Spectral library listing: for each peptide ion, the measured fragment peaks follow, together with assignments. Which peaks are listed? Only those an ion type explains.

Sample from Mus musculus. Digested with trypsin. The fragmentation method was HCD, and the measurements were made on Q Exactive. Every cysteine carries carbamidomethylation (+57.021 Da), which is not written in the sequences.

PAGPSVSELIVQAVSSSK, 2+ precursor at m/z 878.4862
(129.102,58) = y1-H2O
(141.103,142) = a2
(169.098,175) = b2
(226.120,260) = b3
(228.136,57) = int VQ
(234.145,65) = y2
(242.114,77) = int GPS
(295.177,59) = a4
(321.178,176) = y3
(323.172,74) = b4
(408.211,431) = y4
(410.205,77) = b5
(491.264,578) = b6-H2O
(507.276,165) = y5
(509.273,191) = b6
(578.309,292) = y6
(706.376,413) = y7
(725.347,64) = b8
(765.924,60) = y15²⁺
(805.443,521) = y8
(838.432,131) = b9
(869.474,191) = prec-H2O²⁺
(918.531,410) = y9
(951.522,181) = b10
(1031.626,282) = y10
(1050.590,152) = b11
(1160.667,279) = y11
(1247.689,1000) = y12
(1346.751,174) = y13
(1433.796,78) = y14
(1587.854,81) = y16
Probability correct: 0.99

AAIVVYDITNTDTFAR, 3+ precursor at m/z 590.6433
(136.076,650) = imm. Y
(143.082,187) = b2
(171.150,169) = int VV-CO
(175.119,342) = y1
(185.165,176) = int IV-CO
(199.144,177) = int VV
(213.159,176) = int IV
(235.144,380) = int VY-CO
(256.165,926) = b3
(263.138,179) = int VY
(279.098,439) = int YD
(327.240,164) = a4
(355.233,380) = b4
(378.165,634) = int VYD
(454.301,191) = b5
(494.271,888) = y4
(609.299,625) = y5
(710.344,861) = y6
(807.366,203) = y7-NH3
(824.382,1000) = y7
(907.427,379) = y8-H2O
(908.418,444) = y8-NH3
(925.427,820) = y8
(1153.554,323) = y10
(1316.608,178) = y11
Probability correct: 0.99